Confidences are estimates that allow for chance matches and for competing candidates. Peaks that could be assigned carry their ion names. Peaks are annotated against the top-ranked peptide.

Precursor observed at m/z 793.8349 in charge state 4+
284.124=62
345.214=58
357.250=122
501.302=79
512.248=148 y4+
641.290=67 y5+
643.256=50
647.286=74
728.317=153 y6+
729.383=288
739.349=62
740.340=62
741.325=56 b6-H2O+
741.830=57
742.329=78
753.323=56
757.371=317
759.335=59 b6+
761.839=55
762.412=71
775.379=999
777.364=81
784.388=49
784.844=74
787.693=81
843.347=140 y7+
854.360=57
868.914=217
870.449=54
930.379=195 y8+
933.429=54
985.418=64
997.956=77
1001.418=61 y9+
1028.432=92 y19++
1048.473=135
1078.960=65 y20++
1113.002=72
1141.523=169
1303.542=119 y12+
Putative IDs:
1) [+57.0215]-NKDQSEQETSDADQHVTSNASDSESSYR - low, 40%
Measured neutral mass: 3171.310 Da

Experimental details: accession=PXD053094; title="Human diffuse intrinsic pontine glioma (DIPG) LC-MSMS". This one is from Homo sapiens. Conditions of this sample: material: anti-Flag immunoprecipitate from whole-cell lysate; extract: Flag affinity pull-down, SDS-PAGE gel bands. Peptides were produced with trypsin as the protease. MS/MS on Q Exactive HF, fragmentation by HCD.